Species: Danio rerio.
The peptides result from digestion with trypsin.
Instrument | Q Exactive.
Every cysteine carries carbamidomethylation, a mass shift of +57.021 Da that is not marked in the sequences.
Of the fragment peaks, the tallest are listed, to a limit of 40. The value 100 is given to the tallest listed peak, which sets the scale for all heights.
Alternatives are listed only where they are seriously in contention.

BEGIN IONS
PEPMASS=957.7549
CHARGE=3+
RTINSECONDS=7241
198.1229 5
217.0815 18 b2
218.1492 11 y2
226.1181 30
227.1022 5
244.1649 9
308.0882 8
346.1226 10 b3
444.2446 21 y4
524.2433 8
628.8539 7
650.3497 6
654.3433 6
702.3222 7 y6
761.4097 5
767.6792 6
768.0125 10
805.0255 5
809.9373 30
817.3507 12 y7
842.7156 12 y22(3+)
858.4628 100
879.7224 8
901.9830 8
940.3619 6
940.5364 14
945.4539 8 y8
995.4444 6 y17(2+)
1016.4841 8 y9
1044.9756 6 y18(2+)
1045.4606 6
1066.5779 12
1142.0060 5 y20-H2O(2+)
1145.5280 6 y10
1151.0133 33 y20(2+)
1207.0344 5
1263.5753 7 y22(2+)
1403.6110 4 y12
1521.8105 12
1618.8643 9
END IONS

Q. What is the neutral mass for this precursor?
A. It comes to 2870.243 Da, via (m/z − 1.00728) × 3.

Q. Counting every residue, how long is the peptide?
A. Residue count: 25.

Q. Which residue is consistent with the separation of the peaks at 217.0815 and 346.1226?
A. The gap equals 129.0411 and corresponds to glutamate (E), which has a residue mass of 129.0426.

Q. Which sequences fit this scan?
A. TDEPQPDVKEEAEEEEAKDEEPEAK, 99%